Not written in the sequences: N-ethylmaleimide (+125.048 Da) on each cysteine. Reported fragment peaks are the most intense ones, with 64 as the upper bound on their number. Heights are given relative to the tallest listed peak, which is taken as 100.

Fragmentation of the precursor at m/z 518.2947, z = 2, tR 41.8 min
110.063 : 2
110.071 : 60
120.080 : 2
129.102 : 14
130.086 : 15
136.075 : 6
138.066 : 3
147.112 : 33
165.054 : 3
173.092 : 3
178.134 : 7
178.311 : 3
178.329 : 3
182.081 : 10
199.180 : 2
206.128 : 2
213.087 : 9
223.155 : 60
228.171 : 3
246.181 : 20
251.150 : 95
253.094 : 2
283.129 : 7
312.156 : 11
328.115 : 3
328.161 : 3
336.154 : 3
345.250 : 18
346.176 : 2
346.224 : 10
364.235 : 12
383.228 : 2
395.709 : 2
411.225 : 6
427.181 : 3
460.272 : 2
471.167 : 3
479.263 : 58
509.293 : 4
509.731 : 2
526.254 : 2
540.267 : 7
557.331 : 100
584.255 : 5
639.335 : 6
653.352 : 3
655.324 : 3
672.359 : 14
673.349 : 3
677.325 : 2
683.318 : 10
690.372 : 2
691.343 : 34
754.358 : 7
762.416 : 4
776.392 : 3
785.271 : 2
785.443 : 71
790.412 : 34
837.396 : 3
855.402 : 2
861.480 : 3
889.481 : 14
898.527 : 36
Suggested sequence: HLIDPDVVK
Est. probability: 99%
Modified residues: none | Precursor mass error: -1.2 ppm | Backbone bonds with an ion: 7 of 8 | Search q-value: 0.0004 | Neutral mass: 1034.575 Da | Residues the ladder does not order: P5-D6
Assigned peaks:
110.063 : 2 (unknown)
110.071 : 60 (H immonium)
120.080 : 2 (unknown)
129.102 : 14 (y(1)-H2O)
130.086 : 15 (y(1)-NH3)
136.075 : 6 (unknown)
138.066 : 3 (unknown)
147.112 : 33 (y(1))
165.054 : 3 (unknown)
173.092 : 3 (unknown)
178.134 : 7 (unknown)
178.311 : 3 (unknown)
178.329 : 3 (unknown)
182.081 : 10 (unknown)
199.180 : 2 (unknown)
206.128 : 2 (unknown)
213.087 : 9 (internal DP)
223.155 : 60 (a(2))
228.171 : 3 (y(2)-H2O)
246.181 : 20 (y(2))
251.150 : 95 (b(2))
253.094 : 2 (unknown)
283.129 : 7 (unknown)
312.156 : 11 (internal PDV)
328.115 : 3 (internal DPD)
328.161 : 3 (unknown)
336.154 : 3 (unknown)
345.250 : 18 (y(3))
346.176 : 2 (b(6)++)
346.224 : 10 (b(3)-H2O)
364.235 : 12 (b(3))
383.228 : 2 (unknown)
395.709 : 2 (b(7)++)
411.225 : 6 (internal PDVV)
427.181 : 3 (internal DPDV)
460.272 : 2 (unknown)
471.167 : 3 (unknown)
479.263 : 58 (b(4))
509.293 : 4 (prec-H2O++)
509.731 : 2 (unknown)
526.254 : 2 (unknown)
540.267 : 7 (unknown)
557.331 : 100 (y(5))
584.255 : 5 (unknown)
639.335 : 6 (unknown)
653.352 : 3 (unknown)
655.324 : 3 (unknown)
672.359 : 14 (y(6))
673.349 : 3 (unknown)
677.325 : 2 (unknown)
683.318 : 10 (unknown)
690.372 : 2 (unknown)
691.343 : 34 (b(6))
754.358 : 7 (unknown)
762.416 : 4 (a(7))
776.392 : 3 (unknown)
785.271 : 2 (unknown)
785.443 : 71 (y(7))
790.412 : 34 (b(7))
837.396 : 3 (unknown)
855.402 : 2 (unknown)
861.480 : 3 (a(8))
889.481 : 14 (b(8))
898.527 : 36 (y(8))

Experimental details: The study covers Yarrowia lipolytica and Rhodotorula toruloides. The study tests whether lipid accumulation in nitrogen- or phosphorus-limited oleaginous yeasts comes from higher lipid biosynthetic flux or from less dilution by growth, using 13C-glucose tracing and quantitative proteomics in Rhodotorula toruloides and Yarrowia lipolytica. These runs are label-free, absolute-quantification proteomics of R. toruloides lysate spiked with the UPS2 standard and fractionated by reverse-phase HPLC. Sample details: strain: IFO0880; material: cells; method: label-free data-dependent acquisition, Orbitrap Fusion Lumos. Digestion protease: trypsin. MS2 fragmentation method: HCD.